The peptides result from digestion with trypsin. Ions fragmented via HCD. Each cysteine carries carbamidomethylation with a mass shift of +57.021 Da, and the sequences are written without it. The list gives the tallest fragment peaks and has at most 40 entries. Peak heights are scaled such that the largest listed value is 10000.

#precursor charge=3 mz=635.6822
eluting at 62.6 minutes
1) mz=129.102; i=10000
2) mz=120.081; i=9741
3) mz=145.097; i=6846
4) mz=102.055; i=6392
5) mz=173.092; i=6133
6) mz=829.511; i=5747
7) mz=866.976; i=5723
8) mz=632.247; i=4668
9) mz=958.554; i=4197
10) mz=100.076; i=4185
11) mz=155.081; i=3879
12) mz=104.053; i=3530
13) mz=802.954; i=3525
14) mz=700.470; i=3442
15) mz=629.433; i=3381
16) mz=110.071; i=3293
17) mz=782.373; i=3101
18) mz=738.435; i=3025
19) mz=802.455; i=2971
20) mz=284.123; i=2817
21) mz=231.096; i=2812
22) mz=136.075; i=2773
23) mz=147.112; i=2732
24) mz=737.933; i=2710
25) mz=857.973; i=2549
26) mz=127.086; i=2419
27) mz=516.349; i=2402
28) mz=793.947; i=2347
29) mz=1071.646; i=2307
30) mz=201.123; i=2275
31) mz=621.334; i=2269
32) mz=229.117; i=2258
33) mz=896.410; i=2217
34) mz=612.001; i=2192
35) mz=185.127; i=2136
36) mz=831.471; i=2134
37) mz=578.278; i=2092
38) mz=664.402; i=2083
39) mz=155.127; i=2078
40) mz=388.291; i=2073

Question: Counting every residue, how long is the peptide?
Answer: The peptide is 16 residues long.

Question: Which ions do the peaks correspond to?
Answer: 147.11 = y(1)+; 388.29 = y(3)+; 516.35 = y(4)+; 629.43 = y(5)+; 700.47 = y(6)+; 829.51 = y(7)+; 958.55 = y(8)+; 1071.65 = y(9)+; 664.40 = y(11)++; 737.93 = y(12)++; 802.46 = y(13)++; 866.98 = y(14)++; 612.00 = y(15)+++; 173.09 = b(2)+; 129.10 = y(1)-H2O+; 793.95 = y(13)-NH3++; 857.97 = y(14)-H2O++; 155.08 = b(2)-H2O+; 284.12 = b(3)-H2O+; 145.10 = a(2)+; 185.13 = int AI; 231.10 = int TE; 102.06 = imm E; 120.08 = imm F; 738.44 = y(12)++ 13C; 802.95 = y(13)++ 13C

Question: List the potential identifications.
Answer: ATEEFKQLEEAIQLKK - 99%